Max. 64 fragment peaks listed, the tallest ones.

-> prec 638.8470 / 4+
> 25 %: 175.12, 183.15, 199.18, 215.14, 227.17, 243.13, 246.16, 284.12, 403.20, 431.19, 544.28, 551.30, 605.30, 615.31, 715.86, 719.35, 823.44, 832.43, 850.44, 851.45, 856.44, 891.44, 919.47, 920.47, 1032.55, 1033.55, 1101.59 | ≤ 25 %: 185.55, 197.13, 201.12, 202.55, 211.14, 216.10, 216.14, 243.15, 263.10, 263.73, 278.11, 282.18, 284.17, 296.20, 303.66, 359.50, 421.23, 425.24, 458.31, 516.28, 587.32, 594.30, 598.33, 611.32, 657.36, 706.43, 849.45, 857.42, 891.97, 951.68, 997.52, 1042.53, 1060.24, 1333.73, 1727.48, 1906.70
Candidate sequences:
1. LIPADFIAPAISQNPIENNLHHK, probability 90%
Mods: none; Molecular formula: C116H182N32O33; Precursor error: +1.6 ppm; Source protein: Glucose-6-phosphate isomerase (LOC103514039, A0A1S3DAU5); Residues: 408-430; Neutral mass: 2551.359 Da
Labelled peaks: 199.18 a2, 227.17 b2, 282.18 int. IPA, 284.12 int. PAD, 284.17 y2, 421.23 y3, 431.19 int. PADF, 544.28 int. PADFI, 551.30 y9 2+, 615.31 int. PADFIA, 657.36 b6, 715.86 y12 2+, 851.45 precursor 3+, 856.44 y15 2+, 891.44 y7, 891.97 y16 2+, 1101.59 y9

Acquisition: Sample from Diaphorina citri. Proteolysis was carried out with trypsin. Instrument | Q Exactive.